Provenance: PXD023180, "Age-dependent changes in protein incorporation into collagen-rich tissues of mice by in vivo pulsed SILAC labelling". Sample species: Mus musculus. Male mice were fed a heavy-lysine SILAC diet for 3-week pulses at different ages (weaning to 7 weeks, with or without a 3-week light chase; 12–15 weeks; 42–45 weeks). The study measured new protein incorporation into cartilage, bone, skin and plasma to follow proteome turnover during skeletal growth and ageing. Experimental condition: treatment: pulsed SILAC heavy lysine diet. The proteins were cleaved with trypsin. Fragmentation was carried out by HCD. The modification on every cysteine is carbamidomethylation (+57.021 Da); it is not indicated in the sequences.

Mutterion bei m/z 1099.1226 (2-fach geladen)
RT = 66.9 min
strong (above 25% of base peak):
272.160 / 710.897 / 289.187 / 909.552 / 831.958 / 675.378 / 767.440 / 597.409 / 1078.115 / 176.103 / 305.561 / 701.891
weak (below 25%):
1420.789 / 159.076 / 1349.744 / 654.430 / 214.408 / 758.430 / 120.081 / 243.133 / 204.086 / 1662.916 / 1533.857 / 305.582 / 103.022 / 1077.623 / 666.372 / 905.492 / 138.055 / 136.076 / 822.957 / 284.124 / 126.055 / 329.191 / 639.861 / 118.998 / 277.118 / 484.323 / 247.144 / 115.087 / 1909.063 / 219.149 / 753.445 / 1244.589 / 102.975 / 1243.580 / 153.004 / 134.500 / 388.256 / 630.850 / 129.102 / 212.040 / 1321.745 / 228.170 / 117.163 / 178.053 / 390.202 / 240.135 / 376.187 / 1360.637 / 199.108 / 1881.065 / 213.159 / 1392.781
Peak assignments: Imm-F 120.081; y1-NH3 159.076; y1 176.103; internal PT 199.108; internal VL 213.159; internal FV-CO 219.149; internal LE 243.133; internal FV 247.144; y2-NH3 272.160; internal EF 277.118; y2 289.187; internal EFV 376.187; y3 388.256; internal LEF 390.202; b4 484.323; b5 597.409; b13-H2O 2+ 630.850; b13 2+ 639.861; b6 654.430; b14-H2O 2+ 666.372; b14 2+ 675.378; b15-H2O 2+ 701.891; b15 2+ 710.897; b16-H2O 2+ 758.430; b16 2+ 767.440; b17-H2O 2+ 822.957; b17 2+ 831.958; b18 2+ 905.492; b9 909.552; b14 1349.744; b15 1420.789; b17 1662.916; a19 1881.065; b19 1909.063
Suggested sequence: RLTLLGGPTPNTGAALEFVLR[+0.9840] (highly likely)
Share of listed intensity explained: 71%; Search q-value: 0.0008; Taxon: Mus musculus; Observed mass: 2196.231 Da; Residues the ladder does not order: R1-L4, G7-T9, P10-G13